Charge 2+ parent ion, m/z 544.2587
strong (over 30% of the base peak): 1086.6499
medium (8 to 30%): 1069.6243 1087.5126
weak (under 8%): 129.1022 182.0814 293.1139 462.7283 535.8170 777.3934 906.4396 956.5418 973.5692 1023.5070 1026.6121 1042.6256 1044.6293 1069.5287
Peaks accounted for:
- 182.0814: y1 +Y
- 777.3934: b7
- 906.4396: b8 +E
- 293.1139: y2-H2O
- 1087.5126: precursor
Top hit: KKQTSGM(ox)EY, 0.90
Precursor error: +1.2 ppm; Share of listed intensity explained: 18%; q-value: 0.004; Organism: Homo sapiens; Observed mass: 1086.503 Da; Order not shown by the fragments: K1-M7

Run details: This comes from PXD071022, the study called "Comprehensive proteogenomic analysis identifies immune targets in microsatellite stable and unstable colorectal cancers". Material from Homo sapiens was analysed. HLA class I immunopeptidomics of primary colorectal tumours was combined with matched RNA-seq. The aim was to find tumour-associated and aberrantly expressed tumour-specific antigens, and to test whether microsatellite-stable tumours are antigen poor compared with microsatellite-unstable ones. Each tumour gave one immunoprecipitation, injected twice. The sample: material: primary tumor tissue (colon); clinical group: colorectal adenocarcinoma; extract: HLA class I peptides (W6/32 immunoprecipitation). No protease step here; the peptides were measured undigested. Instrument | Orbitrap Ascend.